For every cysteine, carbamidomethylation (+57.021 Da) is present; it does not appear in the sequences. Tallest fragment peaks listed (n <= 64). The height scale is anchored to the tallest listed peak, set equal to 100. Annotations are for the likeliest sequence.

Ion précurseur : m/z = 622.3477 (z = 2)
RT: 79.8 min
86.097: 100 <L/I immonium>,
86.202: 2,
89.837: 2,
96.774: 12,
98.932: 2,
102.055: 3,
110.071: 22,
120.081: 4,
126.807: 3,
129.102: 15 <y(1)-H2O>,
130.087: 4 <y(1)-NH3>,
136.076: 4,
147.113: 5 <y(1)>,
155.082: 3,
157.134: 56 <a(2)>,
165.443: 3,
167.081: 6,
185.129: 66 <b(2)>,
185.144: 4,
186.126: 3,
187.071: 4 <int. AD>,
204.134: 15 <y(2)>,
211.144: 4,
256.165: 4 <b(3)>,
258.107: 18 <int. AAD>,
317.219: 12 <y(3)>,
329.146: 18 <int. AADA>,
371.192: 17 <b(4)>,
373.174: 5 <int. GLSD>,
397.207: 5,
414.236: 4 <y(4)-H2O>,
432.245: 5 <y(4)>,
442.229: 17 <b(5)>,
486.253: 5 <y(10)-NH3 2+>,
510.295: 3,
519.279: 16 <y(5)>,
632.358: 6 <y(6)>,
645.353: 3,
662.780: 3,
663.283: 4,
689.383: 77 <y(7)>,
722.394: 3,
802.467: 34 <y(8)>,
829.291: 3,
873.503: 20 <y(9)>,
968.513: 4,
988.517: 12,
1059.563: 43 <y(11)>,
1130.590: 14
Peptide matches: {"IAADALGLSDIGK": 0.99}
Molecular formula: C54H94N14O19
Monoisotopic mass: 1242.6820 Da
Matched intensity: 81%
Species: Bacillus subtilis
Order not shown by the fragments: I1-A2

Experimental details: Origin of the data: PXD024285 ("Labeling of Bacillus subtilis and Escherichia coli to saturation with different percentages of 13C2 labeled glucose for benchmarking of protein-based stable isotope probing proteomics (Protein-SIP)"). Species listed for the study: Escherichia coli and Bacillus subtilis subsp. subtilis 6051-HGW. Conditions of this sample: strain: ATCC 6051; material: cells; medium: Bacillus minimal medium with glucose; treatment: glucose-2-13C labeling; dose: 0% 13C2 glucose (natural abundance). Proteins were cut into peptides with trypsin. Measured on Q Exactive Plus (HCD).